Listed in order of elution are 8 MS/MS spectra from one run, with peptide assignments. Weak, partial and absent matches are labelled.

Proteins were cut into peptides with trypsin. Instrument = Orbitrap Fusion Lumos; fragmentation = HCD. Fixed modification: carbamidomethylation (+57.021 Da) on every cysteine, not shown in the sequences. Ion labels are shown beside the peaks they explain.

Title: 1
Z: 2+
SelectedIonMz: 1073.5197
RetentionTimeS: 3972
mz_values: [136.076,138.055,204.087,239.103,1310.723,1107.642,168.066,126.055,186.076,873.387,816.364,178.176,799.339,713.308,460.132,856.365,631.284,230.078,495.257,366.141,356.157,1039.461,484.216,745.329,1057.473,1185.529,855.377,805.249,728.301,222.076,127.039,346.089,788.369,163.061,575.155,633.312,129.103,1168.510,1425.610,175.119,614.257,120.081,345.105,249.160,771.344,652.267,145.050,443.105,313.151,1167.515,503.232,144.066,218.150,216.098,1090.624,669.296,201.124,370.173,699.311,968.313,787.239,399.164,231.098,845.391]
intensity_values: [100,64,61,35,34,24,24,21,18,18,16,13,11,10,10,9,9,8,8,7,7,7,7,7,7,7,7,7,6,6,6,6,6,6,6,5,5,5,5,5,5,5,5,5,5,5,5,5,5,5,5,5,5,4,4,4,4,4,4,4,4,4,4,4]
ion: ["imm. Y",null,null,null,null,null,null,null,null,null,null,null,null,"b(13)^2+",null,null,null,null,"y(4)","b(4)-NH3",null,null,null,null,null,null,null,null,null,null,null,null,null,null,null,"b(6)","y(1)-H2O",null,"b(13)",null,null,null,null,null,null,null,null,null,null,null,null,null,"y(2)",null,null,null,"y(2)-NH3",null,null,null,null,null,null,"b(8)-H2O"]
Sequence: PNGNHLTESQMTDLINYAK - tentative

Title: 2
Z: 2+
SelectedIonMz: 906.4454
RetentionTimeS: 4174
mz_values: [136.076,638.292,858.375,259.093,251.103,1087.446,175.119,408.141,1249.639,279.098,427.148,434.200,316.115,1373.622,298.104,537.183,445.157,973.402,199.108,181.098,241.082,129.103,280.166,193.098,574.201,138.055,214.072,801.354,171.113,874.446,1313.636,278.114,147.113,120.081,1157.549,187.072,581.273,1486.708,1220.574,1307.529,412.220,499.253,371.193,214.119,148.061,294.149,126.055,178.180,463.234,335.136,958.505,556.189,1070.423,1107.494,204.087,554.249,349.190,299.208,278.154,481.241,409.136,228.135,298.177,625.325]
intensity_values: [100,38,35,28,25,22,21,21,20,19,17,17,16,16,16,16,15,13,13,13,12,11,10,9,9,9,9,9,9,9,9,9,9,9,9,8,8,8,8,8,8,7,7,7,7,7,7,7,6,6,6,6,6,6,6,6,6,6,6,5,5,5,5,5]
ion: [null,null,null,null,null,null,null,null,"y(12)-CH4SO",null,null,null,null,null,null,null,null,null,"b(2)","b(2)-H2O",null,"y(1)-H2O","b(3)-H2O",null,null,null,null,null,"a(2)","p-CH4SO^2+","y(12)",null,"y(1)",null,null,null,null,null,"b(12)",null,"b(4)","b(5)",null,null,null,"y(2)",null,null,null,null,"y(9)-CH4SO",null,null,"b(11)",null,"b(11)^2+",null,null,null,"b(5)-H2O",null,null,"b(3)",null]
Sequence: PTVNSPGHMDAILNAM(+15.99)K - fair or PTVNSPGHM(+15.99)DAILNAMK - speculative or PTVNSP(+15.99)GHMDAILNAMK - speculative
The peaks do not settle the modification site.

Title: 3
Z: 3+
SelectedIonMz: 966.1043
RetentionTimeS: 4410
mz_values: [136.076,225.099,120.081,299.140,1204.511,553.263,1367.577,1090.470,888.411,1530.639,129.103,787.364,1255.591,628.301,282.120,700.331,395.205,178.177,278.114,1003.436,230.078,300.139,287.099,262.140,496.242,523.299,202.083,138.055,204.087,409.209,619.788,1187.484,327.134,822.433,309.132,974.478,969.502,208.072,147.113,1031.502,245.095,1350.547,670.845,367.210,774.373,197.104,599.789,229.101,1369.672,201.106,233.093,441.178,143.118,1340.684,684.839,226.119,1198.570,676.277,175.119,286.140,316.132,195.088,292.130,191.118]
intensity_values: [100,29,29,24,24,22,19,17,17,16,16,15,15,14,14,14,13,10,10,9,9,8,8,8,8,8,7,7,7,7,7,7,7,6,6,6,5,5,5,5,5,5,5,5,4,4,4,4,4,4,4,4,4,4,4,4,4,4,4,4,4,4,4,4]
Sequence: no confident match

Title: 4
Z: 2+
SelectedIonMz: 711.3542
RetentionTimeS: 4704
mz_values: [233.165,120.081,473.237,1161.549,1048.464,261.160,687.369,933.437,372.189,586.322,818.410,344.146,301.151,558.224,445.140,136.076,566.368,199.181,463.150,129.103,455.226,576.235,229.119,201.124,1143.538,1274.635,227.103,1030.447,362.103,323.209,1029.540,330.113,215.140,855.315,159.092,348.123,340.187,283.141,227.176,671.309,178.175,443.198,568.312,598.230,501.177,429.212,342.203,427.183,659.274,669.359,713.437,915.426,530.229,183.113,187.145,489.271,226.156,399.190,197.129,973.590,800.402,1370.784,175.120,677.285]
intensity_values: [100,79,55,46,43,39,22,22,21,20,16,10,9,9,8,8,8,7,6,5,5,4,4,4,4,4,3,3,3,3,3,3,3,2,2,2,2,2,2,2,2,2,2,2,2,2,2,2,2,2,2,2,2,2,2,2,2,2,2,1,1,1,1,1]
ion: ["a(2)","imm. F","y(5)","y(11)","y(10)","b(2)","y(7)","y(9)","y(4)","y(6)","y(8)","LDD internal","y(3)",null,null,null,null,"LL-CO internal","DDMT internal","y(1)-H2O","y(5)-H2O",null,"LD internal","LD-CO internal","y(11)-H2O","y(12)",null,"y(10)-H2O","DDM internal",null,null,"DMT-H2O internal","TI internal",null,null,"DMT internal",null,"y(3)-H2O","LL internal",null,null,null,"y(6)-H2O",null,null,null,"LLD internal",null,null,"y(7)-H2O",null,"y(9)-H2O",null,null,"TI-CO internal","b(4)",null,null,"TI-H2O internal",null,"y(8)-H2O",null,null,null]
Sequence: FLLDDMTITAN(-17.03)GK - fair

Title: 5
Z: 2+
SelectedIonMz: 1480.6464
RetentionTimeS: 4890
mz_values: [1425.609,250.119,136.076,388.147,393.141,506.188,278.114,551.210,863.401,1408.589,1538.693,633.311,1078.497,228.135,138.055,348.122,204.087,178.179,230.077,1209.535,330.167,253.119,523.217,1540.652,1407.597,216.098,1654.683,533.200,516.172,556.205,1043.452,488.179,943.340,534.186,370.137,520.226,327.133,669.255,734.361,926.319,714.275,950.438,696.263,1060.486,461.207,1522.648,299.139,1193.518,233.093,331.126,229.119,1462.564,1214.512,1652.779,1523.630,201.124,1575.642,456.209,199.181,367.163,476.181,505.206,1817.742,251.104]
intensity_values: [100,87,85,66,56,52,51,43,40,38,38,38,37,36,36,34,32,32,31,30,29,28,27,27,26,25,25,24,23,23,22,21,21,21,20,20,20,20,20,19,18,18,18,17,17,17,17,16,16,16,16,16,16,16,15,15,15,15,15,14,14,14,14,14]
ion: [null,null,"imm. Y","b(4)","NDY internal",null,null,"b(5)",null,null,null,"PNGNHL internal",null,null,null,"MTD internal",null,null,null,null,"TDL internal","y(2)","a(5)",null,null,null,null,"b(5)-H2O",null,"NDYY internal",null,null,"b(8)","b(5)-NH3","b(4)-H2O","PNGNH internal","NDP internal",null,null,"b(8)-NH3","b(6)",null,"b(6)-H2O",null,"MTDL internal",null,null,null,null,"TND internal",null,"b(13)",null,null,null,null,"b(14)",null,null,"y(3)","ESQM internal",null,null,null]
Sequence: GTNDYYNDPNGNHLTESQMTDLINYA - good
Peptide ends: one end was not made by the enzyme | Stretches of unproven order: G1-D4, N7-D8, P9-H13, T15-I23, Y25-A26

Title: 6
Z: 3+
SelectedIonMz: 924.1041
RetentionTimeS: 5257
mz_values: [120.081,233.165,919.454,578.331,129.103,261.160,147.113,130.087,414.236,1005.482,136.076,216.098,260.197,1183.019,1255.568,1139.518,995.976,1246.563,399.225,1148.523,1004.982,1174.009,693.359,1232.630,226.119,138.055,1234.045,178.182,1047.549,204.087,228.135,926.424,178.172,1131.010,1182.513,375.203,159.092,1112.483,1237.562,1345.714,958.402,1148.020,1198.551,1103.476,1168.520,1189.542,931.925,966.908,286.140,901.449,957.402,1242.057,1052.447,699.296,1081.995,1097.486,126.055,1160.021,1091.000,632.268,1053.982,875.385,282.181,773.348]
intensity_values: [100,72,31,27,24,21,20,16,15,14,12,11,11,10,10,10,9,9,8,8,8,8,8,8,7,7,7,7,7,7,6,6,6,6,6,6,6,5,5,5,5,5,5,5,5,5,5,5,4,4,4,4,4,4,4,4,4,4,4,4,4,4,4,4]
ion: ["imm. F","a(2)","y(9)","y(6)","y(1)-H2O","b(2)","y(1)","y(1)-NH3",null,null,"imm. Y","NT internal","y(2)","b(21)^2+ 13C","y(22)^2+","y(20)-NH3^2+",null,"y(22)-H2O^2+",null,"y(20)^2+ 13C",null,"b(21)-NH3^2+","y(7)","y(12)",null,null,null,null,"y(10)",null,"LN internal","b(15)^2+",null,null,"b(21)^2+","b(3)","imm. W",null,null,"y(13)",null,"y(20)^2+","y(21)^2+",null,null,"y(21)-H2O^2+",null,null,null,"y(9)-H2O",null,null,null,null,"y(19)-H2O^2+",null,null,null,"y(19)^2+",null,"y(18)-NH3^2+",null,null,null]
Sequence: FLNTNGDWYYILGQKPEDGGGFLK with a calcium ion in place of two protons (+37.947 Da); the site is not settled - good

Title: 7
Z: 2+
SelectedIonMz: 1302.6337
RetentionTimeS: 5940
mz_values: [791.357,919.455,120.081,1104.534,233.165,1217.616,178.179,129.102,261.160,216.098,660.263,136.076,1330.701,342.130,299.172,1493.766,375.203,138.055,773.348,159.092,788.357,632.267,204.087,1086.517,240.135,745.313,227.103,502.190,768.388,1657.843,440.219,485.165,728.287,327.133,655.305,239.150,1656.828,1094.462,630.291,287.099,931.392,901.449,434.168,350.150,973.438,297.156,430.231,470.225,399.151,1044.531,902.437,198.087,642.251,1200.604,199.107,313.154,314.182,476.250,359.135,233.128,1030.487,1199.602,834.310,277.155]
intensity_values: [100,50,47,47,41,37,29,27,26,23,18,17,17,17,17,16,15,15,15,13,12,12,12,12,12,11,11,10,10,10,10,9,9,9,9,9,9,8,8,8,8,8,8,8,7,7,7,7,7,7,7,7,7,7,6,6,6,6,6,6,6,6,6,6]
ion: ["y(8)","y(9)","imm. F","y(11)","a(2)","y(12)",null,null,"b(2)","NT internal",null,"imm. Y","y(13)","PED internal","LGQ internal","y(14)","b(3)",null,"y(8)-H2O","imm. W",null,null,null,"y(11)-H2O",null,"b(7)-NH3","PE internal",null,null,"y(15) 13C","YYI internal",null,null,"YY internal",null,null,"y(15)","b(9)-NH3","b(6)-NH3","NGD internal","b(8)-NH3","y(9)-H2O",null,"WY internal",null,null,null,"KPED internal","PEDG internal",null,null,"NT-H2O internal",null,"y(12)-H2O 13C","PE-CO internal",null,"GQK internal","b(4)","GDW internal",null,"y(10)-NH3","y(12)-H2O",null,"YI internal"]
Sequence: FLNTNGDWYYILGQKPEDGGGFL - good
Peptide ends: one end was not made by the enzyme | Stretches of unproven order: F1-L2, N5-W8, G13-Q14, P16-L23

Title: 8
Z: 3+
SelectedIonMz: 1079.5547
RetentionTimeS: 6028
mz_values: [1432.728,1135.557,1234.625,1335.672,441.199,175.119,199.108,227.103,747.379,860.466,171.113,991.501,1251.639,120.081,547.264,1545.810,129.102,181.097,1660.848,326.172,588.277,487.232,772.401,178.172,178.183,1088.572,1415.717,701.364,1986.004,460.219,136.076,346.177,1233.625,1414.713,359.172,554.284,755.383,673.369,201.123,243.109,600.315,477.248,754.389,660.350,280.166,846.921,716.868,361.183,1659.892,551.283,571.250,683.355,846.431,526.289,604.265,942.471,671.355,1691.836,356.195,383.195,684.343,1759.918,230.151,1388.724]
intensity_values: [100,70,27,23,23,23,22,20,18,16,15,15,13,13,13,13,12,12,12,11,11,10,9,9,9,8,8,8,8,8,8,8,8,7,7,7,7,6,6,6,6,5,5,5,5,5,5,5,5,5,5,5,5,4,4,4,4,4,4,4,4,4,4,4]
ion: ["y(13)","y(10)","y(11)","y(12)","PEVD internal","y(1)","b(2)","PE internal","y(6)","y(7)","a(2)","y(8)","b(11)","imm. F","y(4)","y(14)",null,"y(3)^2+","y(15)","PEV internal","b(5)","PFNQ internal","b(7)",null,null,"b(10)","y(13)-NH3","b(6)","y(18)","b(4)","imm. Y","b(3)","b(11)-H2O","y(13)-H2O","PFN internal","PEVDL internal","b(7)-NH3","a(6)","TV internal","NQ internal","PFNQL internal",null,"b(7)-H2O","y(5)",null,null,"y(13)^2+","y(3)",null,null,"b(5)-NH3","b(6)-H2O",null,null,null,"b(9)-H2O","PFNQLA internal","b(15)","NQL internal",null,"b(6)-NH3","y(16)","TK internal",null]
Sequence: TPFNQLASTKYPEVDLPTVGSMLSIWADR - firm
Stretches of unproven order: T1-P2, S8-K10, P12-E13, G20-S21, A27-D28